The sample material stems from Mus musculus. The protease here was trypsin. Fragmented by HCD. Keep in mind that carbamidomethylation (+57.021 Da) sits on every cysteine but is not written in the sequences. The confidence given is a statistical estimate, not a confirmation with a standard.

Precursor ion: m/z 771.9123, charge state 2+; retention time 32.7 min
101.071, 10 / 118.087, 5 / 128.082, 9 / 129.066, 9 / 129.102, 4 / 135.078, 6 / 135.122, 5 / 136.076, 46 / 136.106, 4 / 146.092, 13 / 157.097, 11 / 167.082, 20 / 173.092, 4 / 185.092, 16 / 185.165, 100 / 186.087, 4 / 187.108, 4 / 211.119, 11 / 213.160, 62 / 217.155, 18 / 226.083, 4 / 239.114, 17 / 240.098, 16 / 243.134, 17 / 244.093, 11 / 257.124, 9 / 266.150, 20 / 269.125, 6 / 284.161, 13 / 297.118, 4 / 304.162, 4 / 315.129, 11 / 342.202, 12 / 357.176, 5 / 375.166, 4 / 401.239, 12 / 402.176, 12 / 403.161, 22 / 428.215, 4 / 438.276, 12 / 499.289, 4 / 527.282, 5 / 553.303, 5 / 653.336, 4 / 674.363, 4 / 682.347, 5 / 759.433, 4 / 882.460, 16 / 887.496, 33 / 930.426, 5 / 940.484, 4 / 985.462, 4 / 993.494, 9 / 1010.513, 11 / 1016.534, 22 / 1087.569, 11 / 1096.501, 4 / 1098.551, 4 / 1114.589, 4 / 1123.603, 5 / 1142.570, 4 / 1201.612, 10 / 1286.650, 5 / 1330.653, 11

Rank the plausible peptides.
1) VLENAEGARTTPSVV [99%]

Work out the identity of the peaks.
101.071 → int. GA-CO
118.087 → y1
129.066 → int. GA
157.097 → int. PS-CO
167.082 → int. PS-H2O
185.092 → int. PS
185.165 → a2
186.087 → int. NA
187.108 → int. SV
213.160 → b2
217.155 → y2
226.083 → int. EN-H2O
243.134 → int. LE
244.093 → int. EN
266.150 → int. PSV-H2O
284.161 → int. PSV
297.118 → int. ENA-H2O
315.129 → int. ENA
342.202 → b3
357.176 → int. LEN
401.239 → y4
428.215 → int. LENA
499.289 → a5
527.282 → b5
759.433 → y7
887.496 → y9
940.484 → b9
1016.534 → y10
1087.569 → y11
1114.589 → a11
1142.570 → b11
1201.612 → y12
1330.653 → y13